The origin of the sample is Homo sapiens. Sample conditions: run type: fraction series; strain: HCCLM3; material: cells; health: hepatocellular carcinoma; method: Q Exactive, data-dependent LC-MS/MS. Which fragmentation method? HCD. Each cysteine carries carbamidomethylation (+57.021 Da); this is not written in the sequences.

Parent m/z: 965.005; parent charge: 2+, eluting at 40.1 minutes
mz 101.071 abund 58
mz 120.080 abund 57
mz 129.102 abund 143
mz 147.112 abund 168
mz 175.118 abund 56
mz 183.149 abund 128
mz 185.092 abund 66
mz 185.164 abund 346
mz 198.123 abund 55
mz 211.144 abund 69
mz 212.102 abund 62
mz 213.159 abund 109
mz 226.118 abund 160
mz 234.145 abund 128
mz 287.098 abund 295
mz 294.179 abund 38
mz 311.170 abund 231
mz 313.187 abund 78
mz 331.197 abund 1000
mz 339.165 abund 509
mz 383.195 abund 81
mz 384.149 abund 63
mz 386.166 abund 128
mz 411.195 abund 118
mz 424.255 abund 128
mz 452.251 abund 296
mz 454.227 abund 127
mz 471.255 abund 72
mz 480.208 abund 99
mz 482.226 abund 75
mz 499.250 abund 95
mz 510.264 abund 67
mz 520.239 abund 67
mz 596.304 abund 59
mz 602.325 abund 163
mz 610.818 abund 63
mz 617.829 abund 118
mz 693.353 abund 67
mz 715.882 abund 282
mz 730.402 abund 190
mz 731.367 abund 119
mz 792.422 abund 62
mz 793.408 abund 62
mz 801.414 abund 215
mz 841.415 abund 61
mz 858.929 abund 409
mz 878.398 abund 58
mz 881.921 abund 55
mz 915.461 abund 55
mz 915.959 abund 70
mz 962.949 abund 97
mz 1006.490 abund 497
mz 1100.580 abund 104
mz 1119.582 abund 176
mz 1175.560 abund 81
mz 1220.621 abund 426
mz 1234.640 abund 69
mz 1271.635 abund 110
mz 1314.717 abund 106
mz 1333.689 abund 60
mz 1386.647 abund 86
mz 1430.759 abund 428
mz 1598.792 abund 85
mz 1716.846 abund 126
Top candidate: VIN[Deamidated]GNPITIFQERDPSK
Confidence: confident, 99%
Lower-ranked matches: -
Protein: Glyceraldehyde-3-phosphate dehydrogenase (GAPDH, P04406)
Protein positions: 68-84
Order taken from the database: G4-N5, F10-Q11, R13-D14
Ion assignments:
immonium Q	101.071
immonium F	120.080
y1-H2O	129.102
y1	147.112
PI-CO internal	183.149
PS internal	185.092
a2	185.164
PI internal	211.144
NP internal	212.102
b2	213.159
y2	234.145
N[Deamidated]GN internal	287.098
y3-H2O	313.187
y3	331.197
N[Deamidated]GNP internal	384.149
a5	471.255
b5-NH3	482.226
b5	499.250
b6	596.304
y5	602.325
y10++	610.818
y12++	715.882
y6	731.367
b8-H2O	792.422
b8-NH3	793.408
y14++	801.414
y7-H2O	841.415
y15++	858.929
y16++	915.461
y16++ isotope	915.959
y8	1006.490
y9	1119.582
y10	1220.621
y12	1430.759
y15	1716.846